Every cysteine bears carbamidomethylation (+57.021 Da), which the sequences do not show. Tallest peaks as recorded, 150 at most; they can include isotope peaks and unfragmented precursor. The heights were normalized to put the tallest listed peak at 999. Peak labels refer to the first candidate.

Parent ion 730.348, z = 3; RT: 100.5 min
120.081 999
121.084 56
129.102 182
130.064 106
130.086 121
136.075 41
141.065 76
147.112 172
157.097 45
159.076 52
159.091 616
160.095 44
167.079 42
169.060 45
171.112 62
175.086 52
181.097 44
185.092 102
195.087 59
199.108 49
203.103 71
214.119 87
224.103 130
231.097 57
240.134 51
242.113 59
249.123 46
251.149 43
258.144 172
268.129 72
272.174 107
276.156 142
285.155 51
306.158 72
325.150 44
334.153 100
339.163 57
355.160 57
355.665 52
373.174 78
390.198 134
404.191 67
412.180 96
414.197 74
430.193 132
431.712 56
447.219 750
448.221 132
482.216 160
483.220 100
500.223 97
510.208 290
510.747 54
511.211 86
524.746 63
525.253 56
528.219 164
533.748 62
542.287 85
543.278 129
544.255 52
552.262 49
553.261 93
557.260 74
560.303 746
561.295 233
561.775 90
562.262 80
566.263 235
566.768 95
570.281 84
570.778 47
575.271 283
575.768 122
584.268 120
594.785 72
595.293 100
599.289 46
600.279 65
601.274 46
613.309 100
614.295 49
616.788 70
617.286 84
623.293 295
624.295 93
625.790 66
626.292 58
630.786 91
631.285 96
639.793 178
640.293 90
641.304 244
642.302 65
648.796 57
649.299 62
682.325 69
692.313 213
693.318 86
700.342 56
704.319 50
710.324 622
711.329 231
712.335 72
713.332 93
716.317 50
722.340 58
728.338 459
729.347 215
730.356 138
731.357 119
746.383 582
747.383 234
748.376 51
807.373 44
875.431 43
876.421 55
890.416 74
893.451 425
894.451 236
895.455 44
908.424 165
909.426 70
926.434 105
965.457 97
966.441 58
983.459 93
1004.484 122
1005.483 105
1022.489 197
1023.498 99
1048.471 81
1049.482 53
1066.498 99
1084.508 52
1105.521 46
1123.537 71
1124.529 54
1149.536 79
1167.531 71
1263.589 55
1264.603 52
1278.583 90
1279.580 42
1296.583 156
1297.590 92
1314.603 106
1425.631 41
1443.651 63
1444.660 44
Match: unassigned

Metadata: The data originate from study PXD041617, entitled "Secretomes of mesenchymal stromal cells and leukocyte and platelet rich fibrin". The sample material stems from Homo sapiens. Experimental condition: material: L-PRF conditioned medium; extract: conditioned medium, 3 kDa ultrafiltration. Protein cleavage by trypsin. The measurements used LTQ Orbitrap Elite as the mass spectrometer and HCD for fragmentation.